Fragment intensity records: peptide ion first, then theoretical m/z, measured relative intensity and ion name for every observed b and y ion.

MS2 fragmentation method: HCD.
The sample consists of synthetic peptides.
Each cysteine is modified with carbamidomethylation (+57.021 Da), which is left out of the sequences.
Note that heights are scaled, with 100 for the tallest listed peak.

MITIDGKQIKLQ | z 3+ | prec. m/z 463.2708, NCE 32
m/z 147.076 I 100 [y1]
m/z 245.132 I 18 [b2]
m/z 260.160 I 36 [y2]
m/z 388.255 I 13 [y3]
m/z 407.761 I 17 [y7 2+]
m/z 465.274 I 22 [y8 2+]
m/z 501.340 I 16 [y4]
m/z 521.816 I 11 [y9 2+]
m/z 572.340 I 36 [y10 2+]
m/z 628.882 I 6 [y11 2+]
m/z 629.398 I 19 [y5]
m/z 814.515 I 10 [y7]
m/z 929.541 I 38 [y8]

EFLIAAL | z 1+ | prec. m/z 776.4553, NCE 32
m/z 132.102 I 2 [y1]
m/z 203.139 I 12 [y2]
m/z 274.176 I 4 [y3]
m/z 277.118 I 100 [b2]
m/z 387.260 I 3 [y4]
m/z 390.202 I 77 [b3]
m/z 503.286 I 11 [b4]
m/z 574.324 I 7 [b5]
m/z 645.361 I 3 [b6]

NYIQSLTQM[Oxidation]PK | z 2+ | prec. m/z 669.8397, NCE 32
m/z 147.113 I 4 [y1]
m/z 244.166 I 22 [y2]
m/z 278.114 I 100 [b2]
m/z 391.198 I 91 [b3]
m/z 519.256 I 14 [b4]
m/z 531.287 I 1 [y9 2+]
m/z 606.288 I 3 [b5]
m/z 620.307 I 38 [y5]
m/z 733.391 I 20 [y6]
m/z 820.423 I 70 [y7]
m/z 948.479 I 62 [b8]
m/z 1061.566 I 36 [y9]

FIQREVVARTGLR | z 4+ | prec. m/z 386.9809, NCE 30
m/z 175.119 I 17 [y1]
m/z 261.160 I 1 [b2]
m/z 288.203 I 1 [y2]
m/z 337.209 I 4 [y6 2+]
m/z 345.224 I 2 [y3]
m/z 386.235 I 4 [y10 3+]
m/z 386.743 I 11 [y7 2+]
m/z 428.921 I 100 [y11 3+]
m/z 436.277 I 6 [y8 2+]
m/z 446.272 I 5 [y4]
m/z 466.616 I 95 [y12 3+]
m/z 500.799 I 7 [y9 2+]

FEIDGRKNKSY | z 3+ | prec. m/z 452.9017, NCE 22
m/z 182.081 I 3 [y1]
m/z 277.118 I 22 [b2]
m/z 426.738 I 16 [y7 2+]
m/z 484.251 I 13 [y8 2+]
m/z 505.229 I 2 [b4]
m/z 540.793 I 100 [y9 2+]
m/z 544.796 I 2 [b9 2+]
m/z 588.312 I 3 [b10 2+]
m/z 605.315 I 41 [y10 2+]

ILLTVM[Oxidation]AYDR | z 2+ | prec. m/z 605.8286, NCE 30
m/z 175.119 I 27 [y1]
m/z 227.175 I 100 [b2]
m/z 340.259 I 5 [b3]
m/z 385.679 I 10 [y6 2+]
m/z 441.307 I 5 [b4]
m/z 453.209 I 12 [y3]
m/z 492.745 I 6 [y8 2+]
m/z 524.246 I 18 [y4]
m/z 671.282 I 41 [y5]
m/z 770.350 I 24 [y6]
m/z 871.398 I 71 [y7]
m/z 984.482 I 72 [y8]
m/z 1097.566 I 10 [y9]

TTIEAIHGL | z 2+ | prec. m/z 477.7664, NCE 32
m/z 132.102 I 2 [y1]
m/z 189.123 I 3 [y2]
m/z 203.103 I 37 [b2]
m/z 326.182 I 100 [y3]
m/z 376.719 I 3 [y7 2+]
m/z 439.266 I 12 [y4]
m/z 510.303 I 23 [y5]
m/z 639.346 I 45 [y6]
m/z 752.430 I 29 [y7]
m/z 853.478 I 3 [y8]

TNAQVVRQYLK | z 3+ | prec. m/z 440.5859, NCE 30
m/z 147.113 I 37 [y1]
m/z 216.098 I 26 [b2]
m/z 260.197 I 16 [y2]
m/z 287.135 I 11 [b3]
m/z 354.214 I 6 [y5 2+]
m/z 403.748 I 13 [y6 2+]
m/z 453.282 I 39 [y7 2+]
m/z 517.311 I 29 [y8 2+]
m/z 551.319 I 2 [y4]
m/z 552.830 I 100 [y9 2+]
m/z 609.851 I 53 [y10 2+]
m/z 707.420 I 10 [y5]
m/z 806.488 I 15 [y6]
m/z 905.557 I 19 [y7]
m/z 1033.615 I 5 [y8]

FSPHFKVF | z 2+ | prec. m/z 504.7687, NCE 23
m/z 166.086 I 15 [y1]
m/z 235.108 I 12 [b2]
m/z 265.155 I 6 [y2]
m/z 339.192 I 3 [y5 2+]
m/z 387.719 I 100 [y6 2+]
m/z 393.250 I 2 [y3]
m/z 422.229 I 22 [b7 2+]
m/z 431.235 I 12 [y7 2+]
m/z 469.219 I 3 [b4]
m/z 540.318 I 6 [y4]
m/z 616.288 I 3 [b5]
m/z 677.377 I 5 [y5]
m/z 744.383 I 6 [b6]
m/z 774.430 I 19 [y6]
m/z 843.451 I 10 [b7]
m/z 861.462 I 2 [y7]

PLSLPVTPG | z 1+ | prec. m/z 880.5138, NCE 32
m/z 173.092 I 14 [y2]
m/z 211.144 I 14 [b2]
m/z 274.140 I 29 [y3]
m/z 298.176 I 100 [b3]
m/z 411.260 I 28 [b4]
m/z 470.261 I 33 [y5]
m/z 508.313 I 11 [b5]
m/z 607.381 I 7 [b6]
m/z 708.429 I 11 [b7]

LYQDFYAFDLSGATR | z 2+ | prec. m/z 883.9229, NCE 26
m/z 175.119 I 4 [y1]
m/z 276.167 I 5 [y2]
m/z 277.155 I 21 [b2]
m/z 347.204 I 3 [y3]
m/z 404.225 I 15 [y4]
m/z 405.213 I 14 [b3]
m/z 491.257 I 23 [y5]
m/z 520.240 I 18 [b4]
m/z 604.341 I 27 [y6]
m/z 624.306 I 1 [y11 2+]
m/z 667.309 I 12 [b5]
m/z 719.368 I 40 [y7]
m/z 745.849 I 9 [y13 2+]
m/z 827.381 I 3 [y14 2+]
m/z 830.372 I 8 [b6]
m/z 866.437 I 71 [y8]
m/z 901.409 I 6 [b7]
m/z 937.474 I 100 [y9]
m/z 1048.477 I 2 [b8]
m/z 1100.537 I 88 [y10]
m/z 1163.504 I 2 [b9]
m/z 1247.605 I 33 [y11]
m/z 1362.632 I 52 [y12]
m/z 1363.620 I 25 [b11]
m/z 1490.691 I 19 [y13]
m/z 1491.679 I 11 [b13]